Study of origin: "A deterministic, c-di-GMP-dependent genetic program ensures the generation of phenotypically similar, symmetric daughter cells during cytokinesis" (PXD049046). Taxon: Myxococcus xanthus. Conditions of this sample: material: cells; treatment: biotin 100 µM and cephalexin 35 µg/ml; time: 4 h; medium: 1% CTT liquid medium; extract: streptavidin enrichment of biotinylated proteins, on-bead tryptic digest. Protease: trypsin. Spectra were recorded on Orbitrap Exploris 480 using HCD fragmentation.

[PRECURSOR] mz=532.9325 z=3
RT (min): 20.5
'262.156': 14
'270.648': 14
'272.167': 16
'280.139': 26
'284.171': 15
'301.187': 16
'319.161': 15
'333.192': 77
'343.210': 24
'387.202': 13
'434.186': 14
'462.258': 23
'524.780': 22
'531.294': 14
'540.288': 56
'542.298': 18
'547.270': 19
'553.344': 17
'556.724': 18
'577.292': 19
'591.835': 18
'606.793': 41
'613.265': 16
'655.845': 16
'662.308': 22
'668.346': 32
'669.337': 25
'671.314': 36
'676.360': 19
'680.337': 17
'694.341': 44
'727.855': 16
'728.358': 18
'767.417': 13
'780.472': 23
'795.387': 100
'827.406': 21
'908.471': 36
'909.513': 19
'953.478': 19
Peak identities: {"y10 2+": 606.793, "y11 2+": 671.314, "y5": 668.346, "y11-H2O 2+": 662.308, "y8": 953.478, "y12 2+ isotope": 728.358, "y12 2+": 727.855, "y6": 767.417}
Best match: AALEMQDAVHELNR - 0.99
Mods: none
Elemental formula: C66H109N21O23S
Error: +1.9 ppm
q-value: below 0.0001
Source protein: Cyclase (BHS09_19440, A0AAE6KT34)
Residues: 457-470
Precursor neutral mass: 1595.776 Da
Residues whose order the peaks leave open: M5-Q6, D7-A8, H10-R14
Likely co-fragmented peptide: SAITFIDGDK [z=2] - y3 319.161, y4 434.186, y5 547.270, y6 694.341, y7 795.387, y8 908.471